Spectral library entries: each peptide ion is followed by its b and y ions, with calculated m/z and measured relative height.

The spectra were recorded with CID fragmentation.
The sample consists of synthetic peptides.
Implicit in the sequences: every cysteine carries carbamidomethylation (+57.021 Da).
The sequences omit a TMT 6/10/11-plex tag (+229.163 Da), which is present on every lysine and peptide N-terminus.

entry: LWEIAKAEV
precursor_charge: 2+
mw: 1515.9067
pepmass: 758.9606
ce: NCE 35
mz: [343.254, 430.276, 529.334, 600.381, 635.900, 658.376, 675.424, 700.421, 746.461, 771.460, 842.497, 859.545, 988.588, 1174.667]
intensity: [33, 2, 17, 49, 45, 45, 16, 100, 26, 15, 15, 34, 25, 49]
assignment: ["b1", "y6²⁺", "b2", "b6²⁺", "b7²⁺", "b3", "y4", "b8²⁺", "y5", "b4", "b5", "y6", "y7", "y8"]

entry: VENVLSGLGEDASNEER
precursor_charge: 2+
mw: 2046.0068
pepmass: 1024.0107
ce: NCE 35
mz: [304.162, 329.239, 433.204, 458.281, 475.197, 547.247, 572.324, 634.279, 671.393, 705.316, 784.477, 820.343, 859.895, 871.509, 928.530, 949.386, 1006.407, 1041.614, 1098.636, 1119.491, 1176.513, 1227.678, 1263.545, 1342.705, 1376.629, 1413.742, 1475.697, 1500.774, 1589.740, 1614.817, 1718.783, 1743.860, 1872.902]
intensity: [4, 6, 2, 17, 1, 2, 27, 4, 40, 100, 38, 22, 1, 22, 17, 4, 30, 18, 6, 8, 25, 17, 37, 65, 34, 7, 8, 3, 18, 4, 16, 10, 12]
assignment: ["y2", "b1", "y3", "b2", "y8²⁺", "y4", "b3", "y5", "b4", "y6", "b5", "y7", "y16²⁺", "b6", "b7", "y8", "y9", "b8", "b9", "y10", "y11", "b10", "y12", "b11", "y13", "b12", "y14", "b13", "y15", "b14", "y16", "b15", "b16"]

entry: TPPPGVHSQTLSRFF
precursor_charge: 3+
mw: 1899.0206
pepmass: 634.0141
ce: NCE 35
mz: [278.648, 313.155, 331.218, 385.713, 428.271, 449.743, 458.266, 469.256, 493.259, 501.782, 525.323, 556.288, 561.788, 565.811, 611.322, 616.335, 622.376, 639.833, 669.372, 672.877, 679.398, 688.359, 716.393, 736.886, 770.420, 778.466, 785.412, 794.444, 867.978, 898.478, 915.525, 985.510, 1122.569]
intensity: [4, 4, 28, 2, 2, 12, 61, 16, 14, 65, 9, 30, 81, 37, 42, 47, 75, 2, 26, 9, 25, 5, 9, 14, 39, 100, 96, 12, 12, 40, 4, 82, 11]
assignment: ["y4²⁺", "y2", "b1", "y6²⁺", "b2", "y7²⁺", "b7²⁺", "y3", "y8²⁺", "b8²⁺", "b3", "y4", "y9²⁺", "b9²⁺", "y10²⁺", "b10²⁺", "b4", "y11²⁺", "y5", "b11²⁺", "b5", "y12²⁺", "b12²⁺", "y13²⁺", "y6", "b6", "y14²⁺", "b13²⁺", "b14²⁺", "y7", "b7", "y8", "y9"]

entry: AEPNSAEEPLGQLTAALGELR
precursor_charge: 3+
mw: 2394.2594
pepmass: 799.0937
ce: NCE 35
mz: [288.203, 301.207, 415.740, 417.246, 430.250, 472.282, 474.267, 527.303, 536.311, 564.822, 587.351, 621.364, 641.346, 658.388, 669.891, 728.378, 729.425, 734.412, 830.473, 834.452, 928.457, 934.989, 943.557, 983.516, 1048.037, 1057.500, 1071.616, 1128.637, 1154.553, 1267.637, 1324.658, 1338.774, 1452.717]
intensity: [20, 8, 4, 28, 20, 4, 100, 8, 4, 8, 44, 8, 16, 68, 52, 32, 56, 20, 52, 28, 20, 12, 20, 12, 4, 80, 12, 20, 4, 8, 8, 12, 4]
assignment: ["y2", "b1", "y8²⁺", "y3", "b2", "y9²⁺", "y4", "b3", "y10²⁺", "y11²⁺", "y5", "y12²⁺", "b4", "y6", "y13²⁺", "b5", "y7", "y14²⁺", "y8", "y16²⁺", "b7", "y18²⁺", "y9", "y19²⁺", "y20²⁺", "b8", "y10", "y11", "b9", "b10", "b11", "y13", "b12"]

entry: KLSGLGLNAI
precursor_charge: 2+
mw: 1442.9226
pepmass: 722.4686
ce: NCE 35
mz: [479.328, 507.839, 564.381, 587.428, 600.372, 621.403, 656.921, 657.393, 700.512, 787.544, 844.566, 857.509, 957.650, 1014.671, 1127.755]
intensity: [11, 30, 26, 6, 2, 100, 74, 61, 7, 4, 3, 1, 7, 5, 8]
assignment: ["b5²⁺", "b6²⁺", "b7²⁺", "b1", "y6", "b8²⁺", "b9²⁺", "y7", "b2", "b3", "b4", "y9", "b5", "b6", "b7"]

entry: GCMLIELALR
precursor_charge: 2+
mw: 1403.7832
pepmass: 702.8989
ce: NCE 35
mz: [287.192, 288.203, 359.240, 447.222, 472.324, 578.263, 601.367, 691.347, 714.451, 804.431, 827.535, 933.474, 958.575, 1046.558, 1117.595, 1118.606, 1230.679]
intensity: [7, 4, 6, 16, 72, 16, 14, 32, 13, 32, 12, 100, 12, 22, 33, 30, 19]
assignment: ["b1", "y2", "y3", "b2", "y4", "b3", "y5", "b4", "y6", "b5", "y7", "b6", "y8", "b7", "b8", "y9", "b9"]

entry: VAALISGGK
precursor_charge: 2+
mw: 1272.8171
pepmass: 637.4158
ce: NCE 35
mz: [329.239, 376.276, 400.276, 402.263, 433.297, 471.313, 473.300, 490.319, 577.351, 584.397, 690.435, 697.481, 784.513, 803.519, 841.534, 874.556, 898.556, 945.593]
intensity: [33, 24, 34, 93, 75, 58, 1, 45, 100, 81, 66, 62, 30, 41, 23, 35, 9, 65]
assignment: ["b1", "y1", "b2", "y6²⁺", "y2", "b3", "y8²⁺", "y3", "y4", "b4", "y5", "b5", "b6", "y6", "b7", "y7", "b8", "y8"]

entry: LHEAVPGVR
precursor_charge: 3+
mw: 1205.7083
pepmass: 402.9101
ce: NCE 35
mz: [175.119, 214.634, 240.660, 264.169, 305.182, 331.209, 340.700, 343.254, 390.234, 428.262, 438.761, 480.313, 527.330, 598.367, 609.356, 680.393, 727.410, 779.461]
intensity: [1, 26, 5, 1, 24, 7, 100, 1, 51, 90, 1, 14, 10, 11, 1, 7, 2, 9]
assignment: ["y1", "y4²⁺", "b2²⁺", "y5²⁺", "b3²⁺", "y3", "b4²⁺", "b1", "b5²⁺", "y4", "b6²⁺", "b2", "y5", "y6", "b3", "b4", "y7", "b5"]

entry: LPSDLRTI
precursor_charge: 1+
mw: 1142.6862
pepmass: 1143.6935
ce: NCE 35
mz: [343.254, 389.251, 502.335, 527.339, 617.362, 642.366, 755.450, 801.446, 911.551, 1012.599]
intensity: [3, 9, 100, 3, 1, 27, 5, 13, 19, 10]
assignment: ["b1", "y3", "y4", "b3", "y5", "b4", "b5", "y7", "b6", "b7"]

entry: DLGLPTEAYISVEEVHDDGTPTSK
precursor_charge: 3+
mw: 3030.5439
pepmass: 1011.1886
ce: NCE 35
mz: [345.197, 376.276, 381.732, 458.281, 463.308, 515.303, 525.269, 564.355, 593.799, 628.387, 643.333, 661.408, 707.854, 725.440, 762.456, 772.375, 819.477, 821.910, 826.487, 865.426, 921.968, 934.504, 955.530, 992.017, 1003.499, 1026.567, 1039.018, 1049.531, 1103.539, 1107.044, 1135.555, 1154.063, 1186.079, 1186.590, 1189.630, 1202.589, 1234.605, 1259.132, 1285.129, 1285.659, 1287.642, 1302.714, 1328.645, 1344.184, 1389.746, 1414.701, 1488.815, 1543.744, 1617.857, 1642.812, 1729.844, 1746.900, 1842.928, 1845.968, 1983.027]
intensity: [7, 19, 1, 8, 10, 19, 2, 4, 22, 59, 13, 92, 4, 5, 12, 7, 63, 9, 7, 11, 12, 48, 23, 21, 4, 40, 8, 100, 2, 60, 11, 2, 26, 94, 30, 19, 1, 2, 7, 17, 6, 37, 7, 10, 7, 7, 4, 14, 10, 4, 7, 16, 2, 20, 1]
assignment: ["b1", "y1", "y5²⁺", "b2", "y2", "b3", "y8²⁺", "y3", "y9²⁺", "b4", "y10²⁺", "y4", "y11²⁺", "b5", "y5", "y12²⁺", "y6", "y13²⁺", "b6", "y14²⁺", "y15²⁺", "y7", "b7", "b16²⁺", "y16²⁺", "b8", "y17²⁺", "y8", "y18²⁺", "b18²⁺", "b19²⁺", "y19²⁺", "b20²⁺", "y9", "b9", "y20²⁺", "b21²⁺", "y21²⁺", "b22²⁺", "y10", "y22²⁺", "b10", "b23²⁺", "y23²⁺", "b11", "y11", "b12", "y12", "b13", "y13", "y14", "b14", "y15", "b15", "b16"]